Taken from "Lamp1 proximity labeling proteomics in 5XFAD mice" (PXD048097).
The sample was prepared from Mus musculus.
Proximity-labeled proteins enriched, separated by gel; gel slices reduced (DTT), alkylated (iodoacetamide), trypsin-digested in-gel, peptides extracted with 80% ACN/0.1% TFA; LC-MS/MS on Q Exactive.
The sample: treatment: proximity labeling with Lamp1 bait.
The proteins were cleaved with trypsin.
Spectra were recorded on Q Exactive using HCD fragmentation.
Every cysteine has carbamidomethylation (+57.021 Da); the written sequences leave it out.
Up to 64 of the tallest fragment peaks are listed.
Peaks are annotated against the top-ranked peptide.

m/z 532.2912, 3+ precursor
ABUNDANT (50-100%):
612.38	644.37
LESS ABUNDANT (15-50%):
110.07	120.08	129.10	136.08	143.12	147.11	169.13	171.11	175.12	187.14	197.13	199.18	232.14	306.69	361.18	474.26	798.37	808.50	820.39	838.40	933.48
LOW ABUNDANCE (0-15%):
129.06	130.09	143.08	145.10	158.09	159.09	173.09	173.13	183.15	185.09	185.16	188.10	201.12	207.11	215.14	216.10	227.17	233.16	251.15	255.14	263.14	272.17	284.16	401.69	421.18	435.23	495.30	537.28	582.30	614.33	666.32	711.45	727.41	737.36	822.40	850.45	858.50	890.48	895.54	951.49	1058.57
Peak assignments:
175.12	y1+ +R
232.14	y2+ +G
361.18	y3+ +E
474.26	y4+ +L
644.37	y6+ +LG
858.50	y8+ +TL
1058.57	y10+ +EA
216.10	b2+ +NT
537.28	b5+ +ALH
666.32	b6+ +E
737.36	b7+ +A
838.40	b8+ +T
951.49	b9+ +L
158.09	y1-NH3+
820.39	b8-H2O+
933.48	b9-H2O+
188.10	a2+
110.07	Imm-H
Leading candidate: NTALHEATLLGLEGR, secure, 99%
Modified residues: none
Theoretical neutral mass: 1593.8475 Da
Error: +2.7 ppm
Matched intensity: 31%
Cleavages seen: 10 of 14
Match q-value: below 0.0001
Protein's organism: Mus musculus
Residues whose order the peaks leave open: N1-T2, A3-H5, L10-G11